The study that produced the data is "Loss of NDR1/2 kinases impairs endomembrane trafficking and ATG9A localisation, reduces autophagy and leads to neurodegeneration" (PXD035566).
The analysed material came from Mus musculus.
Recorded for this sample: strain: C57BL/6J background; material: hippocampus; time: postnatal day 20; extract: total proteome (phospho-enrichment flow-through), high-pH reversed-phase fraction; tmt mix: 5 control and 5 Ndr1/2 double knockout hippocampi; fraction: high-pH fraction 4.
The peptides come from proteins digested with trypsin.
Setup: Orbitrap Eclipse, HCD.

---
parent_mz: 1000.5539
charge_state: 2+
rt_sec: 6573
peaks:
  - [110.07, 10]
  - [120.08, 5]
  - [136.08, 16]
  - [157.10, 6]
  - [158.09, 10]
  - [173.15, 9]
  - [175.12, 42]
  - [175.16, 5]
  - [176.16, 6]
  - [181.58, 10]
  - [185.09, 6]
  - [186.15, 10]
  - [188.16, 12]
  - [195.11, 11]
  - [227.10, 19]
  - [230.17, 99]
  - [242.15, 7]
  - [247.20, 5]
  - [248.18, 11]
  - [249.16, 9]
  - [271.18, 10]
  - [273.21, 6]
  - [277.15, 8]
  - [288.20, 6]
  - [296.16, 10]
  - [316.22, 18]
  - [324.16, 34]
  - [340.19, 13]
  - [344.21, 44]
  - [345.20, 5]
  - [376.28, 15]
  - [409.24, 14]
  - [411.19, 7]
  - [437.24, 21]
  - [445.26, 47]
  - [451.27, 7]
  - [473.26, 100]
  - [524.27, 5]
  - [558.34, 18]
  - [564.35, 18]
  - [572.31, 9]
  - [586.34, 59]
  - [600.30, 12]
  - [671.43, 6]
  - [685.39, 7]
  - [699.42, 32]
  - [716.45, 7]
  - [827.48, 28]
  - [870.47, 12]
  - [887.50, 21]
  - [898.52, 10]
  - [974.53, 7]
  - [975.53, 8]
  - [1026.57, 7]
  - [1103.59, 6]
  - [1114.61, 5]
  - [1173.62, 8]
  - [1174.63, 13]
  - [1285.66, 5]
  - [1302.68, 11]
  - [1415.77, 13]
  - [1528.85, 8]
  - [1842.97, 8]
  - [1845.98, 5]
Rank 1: (+229.16)-NELLQAQSPPELYLR [near certain, 99%]
Mods: a TMT 6/10/11-plex tag on the N-terminus; Calculated mass: 1999.0941 Da; Cleavages seen: 12 of 14; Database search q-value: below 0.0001; Protein match: BAG family molecular chaperone regulator 5 (Bag5, Q8CI32); Position in protein: 291-305; Species: Mus musculus; Order taken from the database: P9-E11
Annotation: 473.26 = b2, 230.17 = whole tag, 586.34 = b3, 445.26 = a2, 344.21 = b1, 175.12 = y1, 324.16 = internal PPE, 699.42 = b4, 827.48 = b5, 437.24 = internal PPEL, 887.50 = y7, 227.10 = internal PE, 558.34 = a3, 564.35 = y4, 316.22 = a1, 136.08 = imm Y, 340.19 = internal PEL, 600.30 = internal PPELY, 870.47 = y7-NH3, 195.11 = internal PP, 158.09 = y1-NH3, 898.52 = b6, 271.18 = y2-NH3, 249.16 = internal LY-CO, 1173.62 = y10, 975.53 = y8 isotope, 277.15 = internal LY, 974.53 = y8, 1026.57 = b7, 451.27 = y3, 242.15 = internal LQ, 411.19 = internal SPPE, 288.20 = y2, 185.09 = internal SP, 671.43 = a4, 157.10 = internal SP-CO